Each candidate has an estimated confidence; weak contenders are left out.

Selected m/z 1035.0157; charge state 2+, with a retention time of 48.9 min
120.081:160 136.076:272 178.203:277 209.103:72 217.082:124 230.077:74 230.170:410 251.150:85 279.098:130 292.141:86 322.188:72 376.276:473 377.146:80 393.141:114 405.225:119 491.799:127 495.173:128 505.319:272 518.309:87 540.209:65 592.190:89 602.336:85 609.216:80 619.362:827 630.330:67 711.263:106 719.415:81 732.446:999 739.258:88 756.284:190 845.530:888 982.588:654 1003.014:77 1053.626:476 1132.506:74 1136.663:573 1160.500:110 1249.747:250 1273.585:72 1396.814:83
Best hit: TDYDNFLM[+15.9949]AHLINEK[+229.1629], firm, 99%
Theoretical neutral mass: 2068.0138 Da
Error: +1.5 ppm
Share of listed intensity explained: 90%
Cleavages seen: 11 of 14
Order not fixed by the main ion series: T1-D2, Y3-D4, L7-M8
Explained peaks: 120.081 (imm F), 136.076 (imm Y), 209.103 (AH internal), 217.082 (b2), 230.077 (DN internal), 230.170 (cleaved tag), 251.150 (HL internal), 279.098 (DY internal), 322.188 (AHL internal), 376.276 (y1), 377.146 (DNF internal), 393.141 (YDN internal), 495.173 (b4), 505.319 (y2), 518.309 (y7-H2O(2+)), 540.209 (YDNF internal), 592.190 (b5-NH3), 602.336 (y3-NH3), 609.216 (b5), 619.362 (y3), 732.446 (y4), 739.258 (b6-NH3), 756.284 (b6), 845.530 (y5), 982.588 (y6), 1003.014 (precursor-CH4SO(2+)), 1053.626 (y7), 1136.663 (y8-CH4SO), 1160.500 (b10-CH4SO), 1249.747 (y9-CH4SO), 1273.585 (b11-CH4SO), 1396.814 (y10-CH4SO)

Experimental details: Sample organism: Mus musculus. The sample: run type: fraction series; material: liver; genotype: Hlcs floxed; time: 24 h fasted; tmt mix: eGFP-injected control and iCre-injected Hlcs liver knockout; fraction: 1. Protease for the digest: trypsin. MS/MS on Orbitrap Fusion Lumos, fragmentation by HCD.